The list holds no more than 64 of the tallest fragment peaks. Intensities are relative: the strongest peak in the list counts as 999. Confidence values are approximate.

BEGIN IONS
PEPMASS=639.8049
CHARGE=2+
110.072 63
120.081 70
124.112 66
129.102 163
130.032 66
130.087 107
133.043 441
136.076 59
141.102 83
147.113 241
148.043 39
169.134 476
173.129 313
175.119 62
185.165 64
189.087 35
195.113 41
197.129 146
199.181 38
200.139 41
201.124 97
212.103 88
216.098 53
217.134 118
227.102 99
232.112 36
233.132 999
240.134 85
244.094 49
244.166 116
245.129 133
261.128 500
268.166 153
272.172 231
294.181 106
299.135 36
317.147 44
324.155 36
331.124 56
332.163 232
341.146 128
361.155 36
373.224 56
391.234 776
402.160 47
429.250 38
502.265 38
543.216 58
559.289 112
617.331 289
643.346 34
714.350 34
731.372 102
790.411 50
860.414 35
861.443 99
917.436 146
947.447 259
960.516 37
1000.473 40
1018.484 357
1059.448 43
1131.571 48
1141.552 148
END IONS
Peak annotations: y1 +K (147.113), y2 +F (294.181), y3 +P (391.234), y5 +PE (617.331), y6 +N (731.372), y7 +E (860.414), y8 +S (947.447), y9 +A (1018.484), y10 +L (1131.571), b2 +M[+15.9949]L (261.128), b3 +A (332.163), y1-H2O (129.102), y1-NH3 (130.087), y3-H2O (373.224), y4-H2O (502.265), y6-NH3 (714.350), y9-H2O (1000.473), b2-CH4SO (197.129), b3-CH4SO (268.166), a2 (233.132), int(NP) (212.103), int(EN-CO) (216.098), int(PF-CO) (217.134), int(PE) (227.102), int(EN) (244.094), int(PF) (245.129), int(PEP) (324.155), int(SEN) (331.124), int(ENP) (341.146), int(ASEN) (402.160), imm(F) (120.081)
Putative peptide: M[+15.9949]LASENPEPFK, near certain, 99%
Theoretical neutral mass: 1277.5962 Da
Order not fixed by the main ion series: P7-E8

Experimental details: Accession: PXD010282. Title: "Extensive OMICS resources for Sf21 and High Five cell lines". Organisms in this study: Spodoptera frugiperda and Trichoplusia ni. Proteins were subjected to digestion with trypsin. Peaks come from MaxQuant's processed lists, in which most multiply charged fragments are given as 1+.